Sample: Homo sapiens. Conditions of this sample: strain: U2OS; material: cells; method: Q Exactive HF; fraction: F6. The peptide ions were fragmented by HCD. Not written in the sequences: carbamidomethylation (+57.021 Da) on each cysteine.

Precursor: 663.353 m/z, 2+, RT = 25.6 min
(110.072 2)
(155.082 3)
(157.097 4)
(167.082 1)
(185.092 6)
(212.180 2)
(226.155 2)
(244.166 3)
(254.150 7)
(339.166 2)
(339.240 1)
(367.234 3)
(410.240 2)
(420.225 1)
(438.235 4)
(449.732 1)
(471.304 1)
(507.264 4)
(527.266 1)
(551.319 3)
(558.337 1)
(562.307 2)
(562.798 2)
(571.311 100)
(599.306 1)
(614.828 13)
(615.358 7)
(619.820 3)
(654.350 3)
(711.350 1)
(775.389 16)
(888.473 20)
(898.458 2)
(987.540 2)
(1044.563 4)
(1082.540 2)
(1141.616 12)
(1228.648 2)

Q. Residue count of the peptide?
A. 13 residues.

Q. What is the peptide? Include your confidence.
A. PSPGVLCGSARPK (99%)

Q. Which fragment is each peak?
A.
  155.08 int PG
  157.10 a2
  167.08 b2-H2O
  185.09 b2
  226.16 y2-H2O
  244.17 y2
  254.15 a3
  339.17 b4
  367.23 int PGVL
  410.24 a5
  420.23 b5-H2O
  438.24 b5
  471.30 y4
  527.27 int PGVLC
  551.32 b6
  558.34 y5
  562.31 y11-H2O 2+
  562.80 y11-NH3 2+
  571.31 y11 2+
  614.83 y12 2+
  615.36 y6
  654.35 parent-H2O 2+
  711.35 b7
  775.39 y7
  888.47 y8
  987.54 y9
  1044.56 y10
  1082.54 b11
  1141.62 y11
  1228.65 y12

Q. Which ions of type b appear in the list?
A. b2, b4, b5, b6, b7 and b11.

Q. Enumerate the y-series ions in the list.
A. y2, y4, y5, y6, y7, y8, y9, y10, y11 and y12.

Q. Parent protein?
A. Cyclic AMP-dependent transcription factor ATF-4 (ATF4, P18848), residues 247 to 259.